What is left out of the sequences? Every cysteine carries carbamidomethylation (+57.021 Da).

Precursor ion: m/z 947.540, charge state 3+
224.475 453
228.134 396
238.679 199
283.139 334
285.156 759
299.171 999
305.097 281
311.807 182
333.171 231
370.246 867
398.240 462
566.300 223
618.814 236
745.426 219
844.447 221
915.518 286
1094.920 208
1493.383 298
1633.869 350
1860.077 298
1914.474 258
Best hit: AVGGIIPANSTLIFETELVGIKGVQKGE (good, 90%)
Elemental formula: C128H214N32O40
Cleavages seen: 8 of 27
Protein: peptidylprolyl isomerase (SMACR_04446, A0A8S8ZUN0)
Residues: 149-176
Taxon: Sordaria macrospora
Identified fragments: a5+ 370.25; b4+ 285.16; b5+ 398.24; b3+ 228.13; y15+ 1633.87; internal PAN 283.14; y17+ 1860.08; y9+ 915.52; y3+ 333.17; y7+ 745.43

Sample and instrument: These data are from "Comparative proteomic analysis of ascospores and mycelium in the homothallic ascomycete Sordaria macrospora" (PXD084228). Source organism: Sordaria macrospora. Sample conditions: genotype: wild type; medium: SWG medium. The digest was prepared with trypsin. For these measurements the instrument was Q Exactive HF and fragmentation was done by HCD.